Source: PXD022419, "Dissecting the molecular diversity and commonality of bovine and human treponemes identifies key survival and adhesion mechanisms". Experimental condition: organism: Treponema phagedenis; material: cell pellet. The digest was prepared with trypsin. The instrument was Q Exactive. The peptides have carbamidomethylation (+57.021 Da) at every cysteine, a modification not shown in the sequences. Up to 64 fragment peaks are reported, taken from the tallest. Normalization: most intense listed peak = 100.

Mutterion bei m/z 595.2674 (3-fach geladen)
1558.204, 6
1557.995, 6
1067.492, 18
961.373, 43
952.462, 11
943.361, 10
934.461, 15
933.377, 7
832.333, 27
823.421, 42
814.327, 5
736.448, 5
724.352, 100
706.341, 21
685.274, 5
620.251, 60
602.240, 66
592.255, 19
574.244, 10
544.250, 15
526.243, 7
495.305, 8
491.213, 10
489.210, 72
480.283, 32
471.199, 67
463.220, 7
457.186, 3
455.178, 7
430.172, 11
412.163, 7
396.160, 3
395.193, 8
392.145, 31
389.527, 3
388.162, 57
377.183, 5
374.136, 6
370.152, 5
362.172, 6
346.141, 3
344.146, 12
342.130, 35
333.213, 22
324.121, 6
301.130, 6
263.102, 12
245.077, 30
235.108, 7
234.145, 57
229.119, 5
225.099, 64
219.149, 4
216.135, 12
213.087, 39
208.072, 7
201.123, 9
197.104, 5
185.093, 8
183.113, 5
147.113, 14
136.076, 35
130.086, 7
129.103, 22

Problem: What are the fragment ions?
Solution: 147.113 is y1, 234.145 is y2, 333.213 is y3, 480.283 is y4, 724.352 is y6, 823.421 is y7, 952.462 is y8, 1067.492 is y9, 225.099 is b2, 388.162 is b3, 489.210 is b4, 620.251 is b5, 832.333 is b7, 961.373 is b8, 129.103 is y1-H2O, 130.086 is y1-NH3, 216.135 is y2-H2O, 706.341 is y6-H2O, 934.461 is y8-H2O, 370.152 is b3-H2O, 471.199 is b4-H2O, 602.240 is b5-H2O, 814.327 is b7-H2O, 943.361 is b8-H2O, 197.104 is a2, 592.255 is a5, 933.377 is a8, 185.093 is internal-PD-CO, 201.123 is internal-EV-CO, 213.087 is internal-PD, 229.119 is internal-EV, 235.108 is internal-DF-CO, 245.077 is internal-DE, 263.102 is internal-DF, 301.130 is internal-HY, 324.121 is internal-PDE-H2O, 342.130 is internal-PDE, 344.146 is internal-DEV, 362.172 is internal-DFV, 374.136 is internal-EDF-H2O, 392.145 is internal-EDF, 396.160 is internal-YTM, 491.213 is internal-VEDF, 136.076 is immonium Y

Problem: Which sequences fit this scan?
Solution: SHYTMPDEVEDFVSK (confidence 99%)

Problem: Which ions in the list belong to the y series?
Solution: y1, y2, y3, y4, y6, y7, y8 and y9.